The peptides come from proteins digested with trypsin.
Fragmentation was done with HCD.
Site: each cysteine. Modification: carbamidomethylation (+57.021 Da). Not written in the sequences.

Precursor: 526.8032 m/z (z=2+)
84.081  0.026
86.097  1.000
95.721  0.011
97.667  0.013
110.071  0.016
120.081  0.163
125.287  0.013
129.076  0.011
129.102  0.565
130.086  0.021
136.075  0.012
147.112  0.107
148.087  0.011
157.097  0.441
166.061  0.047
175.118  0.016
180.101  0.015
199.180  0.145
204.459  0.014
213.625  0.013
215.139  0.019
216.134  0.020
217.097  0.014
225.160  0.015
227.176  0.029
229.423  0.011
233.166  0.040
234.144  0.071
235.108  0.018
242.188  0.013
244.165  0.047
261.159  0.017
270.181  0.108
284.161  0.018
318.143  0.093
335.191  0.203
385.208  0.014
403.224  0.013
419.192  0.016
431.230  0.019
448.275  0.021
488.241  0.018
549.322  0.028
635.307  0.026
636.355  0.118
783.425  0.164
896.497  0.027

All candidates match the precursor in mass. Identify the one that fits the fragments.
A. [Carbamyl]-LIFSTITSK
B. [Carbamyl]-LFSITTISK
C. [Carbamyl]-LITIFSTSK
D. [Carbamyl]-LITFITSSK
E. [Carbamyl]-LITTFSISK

A fits best. Matched b and y fragment ions: 9 for A, 6 for B, 7 for C, 6 for D and 6 for E.

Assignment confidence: 0.99
Peak identities:
147.112  y1 +K
234.144  y2 +S
335.191  y3 +T
448.275  y4 +I
549.322  y5 +T
636.355  y6 +S
783.425  y7 +F
157.097  b1 +[Carbamyl]-L
270.181  b2 +I
130.086  y1-NH3
216.134  y2-H2O
129.102  a1
242.188  a2
215.139  int TI
217.097  int FS-H2O
233.166  int IF-CO
235.108  int FS
261.159  int IF
84.081  imm K-NH3
86.097  imm L/I
120.081  imm F